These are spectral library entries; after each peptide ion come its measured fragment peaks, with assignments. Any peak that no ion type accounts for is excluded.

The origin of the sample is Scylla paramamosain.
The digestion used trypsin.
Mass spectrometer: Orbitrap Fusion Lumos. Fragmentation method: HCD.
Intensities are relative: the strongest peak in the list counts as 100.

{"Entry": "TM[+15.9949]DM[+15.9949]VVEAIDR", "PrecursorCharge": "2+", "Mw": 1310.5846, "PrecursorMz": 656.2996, "masses": [102.055,112.087,158.092,175.119,185.092,249.090,273.120,282.145,290.146,300.119,300.155,346.106,364.117,386.203,474.267,603.309,702.378,801.446,884.483,999.510,1063.509], "heights": [6.7,10.4,25.8,100.0,16.8,8.0,8.4,5.8,7.9,9.0,9.4,6.7,13.7,15.2,25.1,28.9,49.4,30.8,25.4,55.5,6.3], "ann": ["immonium E","immonium R-NH3","y_1-NH3+","y_1+","b_2-CH4SO+","b_2+","y_2-NH3+","VEA-H2O internal","y_2+","b_3-CH4SO+","VEA internal","b_3-H2O+","b_3+","y_3-NH3+","y_4+","y_5+","y_6+","y_7+","y_8-CH4SO+","y_9-CH4SO+","y_9+"]}
Probability correct: 0.99